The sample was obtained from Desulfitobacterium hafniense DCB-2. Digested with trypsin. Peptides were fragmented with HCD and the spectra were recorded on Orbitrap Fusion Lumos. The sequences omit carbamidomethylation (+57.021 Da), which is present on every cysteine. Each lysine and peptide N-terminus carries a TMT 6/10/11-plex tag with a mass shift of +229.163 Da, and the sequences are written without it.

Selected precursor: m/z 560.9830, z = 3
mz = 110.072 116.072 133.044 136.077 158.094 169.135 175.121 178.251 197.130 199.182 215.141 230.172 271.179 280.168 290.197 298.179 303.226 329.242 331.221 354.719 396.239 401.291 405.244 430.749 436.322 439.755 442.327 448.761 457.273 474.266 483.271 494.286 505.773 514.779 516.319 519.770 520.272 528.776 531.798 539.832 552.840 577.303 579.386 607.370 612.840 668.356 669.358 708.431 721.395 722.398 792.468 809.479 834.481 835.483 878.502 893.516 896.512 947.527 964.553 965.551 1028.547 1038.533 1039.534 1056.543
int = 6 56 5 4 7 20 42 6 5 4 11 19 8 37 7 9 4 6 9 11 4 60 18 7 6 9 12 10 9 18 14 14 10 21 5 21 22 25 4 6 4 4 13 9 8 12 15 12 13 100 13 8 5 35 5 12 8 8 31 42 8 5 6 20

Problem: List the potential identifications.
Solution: VLHETSCPVTIVP
ID confidence: 0.99

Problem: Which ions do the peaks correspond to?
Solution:
- 110.072: H immonium
- 116.072: y1
- 133.044: C(cam) immonium
- 197.130: y2-18
- 215.141: y2
- 230.172: cleaved tag
- 280.168: internal PVT-18
- 290.197: b3^2+
- 298.179: internal PVT
- 329.242: b1
- 354.719: b4^2+
- 396.239: b5-18^2+
- 405.244: b5^2+
- 439.755: b6-18^2+
- 442.327: b2
- 448.761: b6^2+
- 519.770: b7-18^2+
- 520.272: b7-18^2+ isotope
- 528.776: b7^2+
- 577.303: b8^2+
- 579.386: b3
- 668.356: b10-18^2+
- 708.431: b4
- 809.479: b5
- 878.502: b6-18
- 896.512: b6
- 1028.547: a7
- 1038.533: b7-18
- 1039.534: b7-18 isotope
- 1056.543: b7

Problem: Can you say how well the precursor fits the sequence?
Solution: Error in ppm: +9.1 (calculated m/z 560.9779).

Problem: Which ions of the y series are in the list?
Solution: y1 and y2.

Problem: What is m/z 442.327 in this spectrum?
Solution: mz=442.327; ion=b2; description=the first 2 residues (VL), charge 1+

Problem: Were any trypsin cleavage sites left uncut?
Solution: None present.